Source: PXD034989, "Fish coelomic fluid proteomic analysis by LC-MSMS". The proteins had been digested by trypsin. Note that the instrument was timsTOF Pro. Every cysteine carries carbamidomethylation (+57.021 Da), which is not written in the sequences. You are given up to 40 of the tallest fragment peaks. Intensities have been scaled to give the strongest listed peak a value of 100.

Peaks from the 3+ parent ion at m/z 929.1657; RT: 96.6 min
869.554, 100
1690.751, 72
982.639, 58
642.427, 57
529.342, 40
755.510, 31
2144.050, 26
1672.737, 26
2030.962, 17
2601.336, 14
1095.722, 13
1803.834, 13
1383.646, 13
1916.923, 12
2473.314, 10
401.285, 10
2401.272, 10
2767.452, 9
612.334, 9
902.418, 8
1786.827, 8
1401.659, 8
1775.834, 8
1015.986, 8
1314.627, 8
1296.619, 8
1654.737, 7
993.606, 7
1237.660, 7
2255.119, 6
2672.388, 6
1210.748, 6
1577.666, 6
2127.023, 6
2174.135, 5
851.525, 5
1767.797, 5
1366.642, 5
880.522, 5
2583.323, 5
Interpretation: LAEANIYHVDSTSSSDILNLIQLLR
Chance of being right: 0.99
Other possibilities: none found
Formula: C122H201N33O41
Share of listed intensity explained: 88%
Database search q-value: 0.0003
What each peak is:
401.285,y3
529.342,y4
642.427,y5
755.510,y6
869.554,y7
982.639,y8
1095.722,y9
1210.748,y10
2174.135,y19
2401.272,y21
2601.336,y23
2672.388,y24
612.334,b6
1314.627,b12
1401.659,b13
1690.751,b16
1803.834,b17
902.418,b17^2
1916.923,b18
2030.962,b19
1015.986,b19^2
2144.050,b20
2583.323,y23-H2O
1296.619,b12-H2O
1383.646,b13-H2O
1672.737,b16-H2O
2127.023,b20-NH3
1775.834,a17